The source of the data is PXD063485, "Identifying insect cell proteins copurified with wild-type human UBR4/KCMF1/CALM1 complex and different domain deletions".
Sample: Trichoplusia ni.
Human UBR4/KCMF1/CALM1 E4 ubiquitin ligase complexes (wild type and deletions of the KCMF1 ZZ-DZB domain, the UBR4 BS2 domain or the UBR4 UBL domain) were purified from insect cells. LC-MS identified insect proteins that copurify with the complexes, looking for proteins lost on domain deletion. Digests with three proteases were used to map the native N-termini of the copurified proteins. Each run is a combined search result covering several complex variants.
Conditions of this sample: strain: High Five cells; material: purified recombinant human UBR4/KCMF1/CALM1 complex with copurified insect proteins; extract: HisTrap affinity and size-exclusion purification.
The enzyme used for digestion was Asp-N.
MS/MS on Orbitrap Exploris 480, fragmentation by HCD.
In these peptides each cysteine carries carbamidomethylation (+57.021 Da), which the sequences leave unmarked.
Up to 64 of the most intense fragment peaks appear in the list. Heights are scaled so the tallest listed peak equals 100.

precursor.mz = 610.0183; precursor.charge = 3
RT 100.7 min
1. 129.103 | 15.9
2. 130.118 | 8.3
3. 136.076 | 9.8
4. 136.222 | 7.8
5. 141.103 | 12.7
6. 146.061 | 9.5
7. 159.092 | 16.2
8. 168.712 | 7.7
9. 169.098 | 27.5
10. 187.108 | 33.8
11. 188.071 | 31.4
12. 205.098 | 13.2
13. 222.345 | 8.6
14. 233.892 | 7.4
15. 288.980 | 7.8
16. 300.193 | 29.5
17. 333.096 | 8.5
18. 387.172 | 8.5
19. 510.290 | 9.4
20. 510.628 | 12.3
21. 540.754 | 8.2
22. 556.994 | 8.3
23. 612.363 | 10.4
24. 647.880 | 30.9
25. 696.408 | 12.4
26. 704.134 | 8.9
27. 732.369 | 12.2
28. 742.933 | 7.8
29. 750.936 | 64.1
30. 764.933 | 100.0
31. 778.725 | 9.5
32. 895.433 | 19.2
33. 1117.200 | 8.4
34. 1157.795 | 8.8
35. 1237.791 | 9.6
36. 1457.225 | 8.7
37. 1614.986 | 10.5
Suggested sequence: DLLRVLREEVAPHPAL
How sure: 90%
Modifications: none | Chemical formula: C82H138N24O23 | Calculated monoisotopic mass: 1827.0367 Da | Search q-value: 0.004 | Organism: Trichoplusia ni | Neutral mass: 1827.033 Da | Order not shown by the fragments: D1-V10, P14-L16
What each peak is: y3 300.193 | b10²⁺ 612.363 | b11²⁺ 647.880 | b12²⁺ 696.408 | b13²⁺ 764.933